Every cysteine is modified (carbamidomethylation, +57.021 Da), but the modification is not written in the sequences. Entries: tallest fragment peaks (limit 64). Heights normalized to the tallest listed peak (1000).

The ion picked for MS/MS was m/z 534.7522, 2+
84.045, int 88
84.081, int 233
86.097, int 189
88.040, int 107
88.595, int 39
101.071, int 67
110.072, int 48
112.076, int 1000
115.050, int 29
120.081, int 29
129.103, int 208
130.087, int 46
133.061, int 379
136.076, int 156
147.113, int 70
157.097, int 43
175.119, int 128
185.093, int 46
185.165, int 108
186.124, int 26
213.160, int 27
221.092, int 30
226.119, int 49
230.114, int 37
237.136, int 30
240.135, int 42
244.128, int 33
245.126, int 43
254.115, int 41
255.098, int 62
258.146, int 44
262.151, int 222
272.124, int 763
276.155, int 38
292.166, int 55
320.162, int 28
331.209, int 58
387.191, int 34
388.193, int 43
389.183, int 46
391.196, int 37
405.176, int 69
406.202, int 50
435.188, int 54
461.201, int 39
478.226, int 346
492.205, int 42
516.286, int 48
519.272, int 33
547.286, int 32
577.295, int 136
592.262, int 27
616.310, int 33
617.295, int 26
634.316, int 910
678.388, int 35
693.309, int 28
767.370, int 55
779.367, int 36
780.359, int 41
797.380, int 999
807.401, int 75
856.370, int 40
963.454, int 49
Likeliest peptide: [Formyl]-DKYGVSESR
How sure: 0.80
Other contenders: DK[Formyl]YGVSESR (prob. 0.10)
Organism: Segatella baroniae
Precursor neutral mass: 1067.490 Da
Annotated peaks under the best match:
y7: 797.380
y6: 634.316
b2: 272.124
y4: 478.226
imm. K-NH3: 84.081
y2: 262.151
internal GV-CO: 129.103
imm. Y: 136.076
y5: 577.295
y1: 175.119
imm. D: 88.040
imm. E-H2O: 84.045
b2-NH3: 255.098
internal KY: 292.166
b3: 435.188
internal GV: 157.097
y2-NH3: 245.126
b4: 492.205
y7-NH3: 780.359
b2-H2O: 254.115
y4-NH3: 461.201
y3: 391.196
y7-H2O: 779.367
a2: 244.128
y6-H2O: 616.310
internal YG: 221.092
internal YGV: 320.162
y6-NH3: 617.295

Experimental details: Taxonomy: Segatella baroniae B14. Sample conditions: strain: B14; material: cells; medium: M2-B. The proteins had been digested by trypsin. Instrument used: Q Exactive HF. Fragmentation used: HCD.